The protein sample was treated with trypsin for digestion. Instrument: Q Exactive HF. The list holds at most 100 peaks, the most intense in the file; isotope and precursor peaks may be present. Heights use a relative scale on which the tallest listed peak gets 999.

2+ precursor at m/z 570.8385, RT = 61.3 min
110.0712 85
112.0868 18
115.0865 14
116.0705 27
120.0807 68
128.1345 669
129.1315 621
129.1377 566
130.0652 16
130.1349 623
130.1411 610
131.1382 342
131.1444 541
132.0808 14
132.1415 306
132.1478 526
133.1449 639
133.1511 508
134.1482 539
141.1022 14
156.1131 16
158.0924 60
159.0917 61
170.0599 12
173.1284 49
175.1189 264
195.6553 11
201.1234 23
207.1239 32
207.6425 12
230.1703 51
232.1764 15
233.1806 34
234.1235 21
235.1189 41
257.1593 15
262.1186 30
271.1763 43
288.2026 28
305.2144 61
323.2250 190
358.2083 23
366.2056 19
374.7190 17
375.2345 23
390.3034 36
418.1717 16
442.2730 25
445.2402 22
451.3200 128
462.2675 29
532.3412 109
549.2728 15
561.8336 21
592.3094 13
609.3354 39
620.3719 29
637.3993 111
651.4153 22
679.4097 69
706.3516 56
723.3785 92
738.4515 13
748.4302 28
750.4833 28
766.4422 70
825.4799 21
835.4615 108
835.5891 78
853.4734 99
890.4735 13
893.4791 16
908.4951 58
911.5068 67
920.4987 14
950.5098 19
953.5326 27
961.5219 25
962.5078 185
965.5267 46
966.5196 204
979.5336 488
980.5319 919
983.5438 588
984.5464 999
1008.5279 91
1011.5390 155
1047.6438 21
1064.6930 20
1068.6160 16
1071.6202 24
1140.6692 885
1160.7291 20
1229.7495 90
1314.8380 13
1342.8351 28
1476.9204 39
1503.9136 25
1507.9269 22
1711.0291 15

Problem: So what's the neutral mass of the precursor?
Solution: The neutral mass is 1139.662 Da, from (m/z − 1.00728) × 2.

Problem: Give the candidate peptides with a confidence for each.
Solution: (+304.21)-INFSSLR
Confidence in the match: near certain
Close rivals: nothing close

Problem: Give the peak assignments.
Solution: 175.1189 y1; 288.2026 y2; 375.2345 y3; 462.2675 y4; 609.3354 y5; 723.3785 y6; 532.3412 b2; 679.4097 b3; 766.4422 b4; 853.4734 b5; 158.0924 y1-NH3; 271.1763 y2-NH3; 358.2083 y3-NH3; 445.2402 y4-NH3; 592.3094 y5-NH3; 706.3516 y6-NH3; 748.4302 b4-H2O; 835.4615 b5-H2O; 390.3034 a1; 651.4153 a3; 738.4515 a4; 825.4799 a5; 561.8336 p-H2O(2+); 1140.6692 p; 112.0868 imm(R-NH3); 120.0807 imm(F); 305.2144 intact tag; 128.1345 reporter ion; 129.1315 reporter ion; 129.1377 reporter ion; 130.1349 reporter ion; 130.1411 reporter ion; 131.1382 reporter ion; 131.1444 reporter ion; 132.1415 reporter ion; 132.1478 reporter ion; 133.1449 reporter ion; 133.1511 reporter ion; 134.1482 reporter ion

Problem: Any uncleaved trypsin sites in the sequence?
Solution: It has none.

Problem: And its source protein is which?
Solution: Solute carrier family 15 member 2 (Slc15a2, Q63424), residues 372 to 378.

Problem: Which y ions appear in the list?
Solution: y1, y2, y3, y4, y5 and y6.

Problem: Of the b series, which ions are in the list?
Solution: b2, b3, b4 and b5.